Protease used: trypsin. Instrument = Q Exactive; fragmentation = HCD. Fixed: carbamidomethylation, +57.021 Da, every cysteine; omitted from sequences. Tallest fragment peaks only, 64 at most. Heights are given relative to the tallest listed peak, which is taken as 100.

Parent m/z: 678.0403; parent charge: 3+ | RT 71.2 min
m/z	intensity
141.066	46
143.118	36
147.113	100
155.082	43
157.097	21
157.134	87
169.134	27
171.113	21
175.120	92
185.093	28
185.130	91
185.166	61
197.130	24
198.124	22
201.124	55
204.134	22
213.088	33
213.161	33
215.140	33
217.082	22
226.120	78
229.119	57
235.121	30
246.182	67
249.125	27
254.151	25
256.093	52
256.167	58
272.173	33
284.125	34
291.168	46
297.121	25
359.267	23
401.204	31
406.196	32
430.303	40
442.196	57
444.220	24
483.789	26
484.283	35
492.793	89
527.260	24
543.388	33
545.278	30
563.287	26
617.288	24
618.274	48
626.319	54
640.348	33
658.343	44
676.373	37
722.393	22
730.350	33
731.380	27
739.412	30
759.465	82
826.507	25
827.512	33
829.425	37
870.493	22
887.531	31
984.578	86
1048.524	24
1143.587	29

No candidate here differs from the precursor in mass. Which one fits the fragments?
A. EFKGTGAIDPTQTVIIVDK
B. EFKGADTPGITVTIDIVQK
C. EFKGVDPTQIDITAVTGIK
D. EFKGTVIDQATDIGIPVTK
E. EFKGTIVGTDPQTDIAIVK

E, that is, EFKGTIVGTDPQTDIAIVK. In terms of matched b and y ions, the counts are 2 for A, 1 for B, 1 for C, 3 for D and 11 for E.

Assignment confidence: 99%
Annotation:
147.113 y1 +K
246.182 y2 +V
359.267 y3 +I
430.303 y4 +A
543.388 y5 +I
759.465 y7 +TD
887.531 y8 +Q
984.578 y9 +P
492.793 y9^2
563.287 b5
676.373 b6 +I
870.493 y8-NH3
483.789 y9-H2O^2
484.283 y9-NH3^2
545.278 b5-H2O
249.125 a2
401.204 TDIA internal
442.196 TDPQ internal
626.319 PQTDIA internal